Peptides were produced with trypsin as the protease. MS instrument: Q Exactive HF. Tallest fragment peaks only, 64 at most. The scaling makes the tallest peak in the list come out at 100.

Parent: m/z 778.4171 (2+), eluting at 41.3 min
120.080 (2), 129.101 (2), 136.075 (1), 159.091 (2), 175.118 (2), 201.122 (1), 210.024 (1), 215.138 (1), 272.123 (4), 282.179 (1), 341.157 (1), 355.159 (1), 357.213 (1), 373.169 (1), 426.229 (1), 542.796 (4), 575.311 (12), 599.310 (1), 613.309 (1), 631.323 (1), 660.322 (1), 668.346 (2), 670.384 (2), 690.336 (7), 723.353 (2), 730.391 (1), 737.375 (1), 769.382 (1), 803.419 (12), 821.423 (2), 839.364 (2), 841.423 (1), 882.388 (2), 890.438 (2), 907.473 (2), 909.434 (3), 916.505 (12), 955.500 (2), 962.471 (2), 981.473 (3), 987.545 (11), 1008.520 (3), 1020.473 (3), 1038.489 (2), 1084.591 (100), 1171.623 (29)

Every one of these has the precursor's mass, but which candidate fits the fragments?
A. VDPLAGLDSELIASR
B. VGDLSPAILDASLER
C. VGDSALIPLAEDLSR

B, that is, VGDLSPAILDASLER.

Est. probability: 99%
Explained peaks:
175.118 y1
575.311 y5
690.336 y6
803.419 y7
916.505 y8
987.545 y9
1084.591 y10
542.796 y10 2+
1171.623 y11
272.123 b3
129.101 a2
201.122 internal-LS
282.179 internal-PAI
373.169 internal-GDLS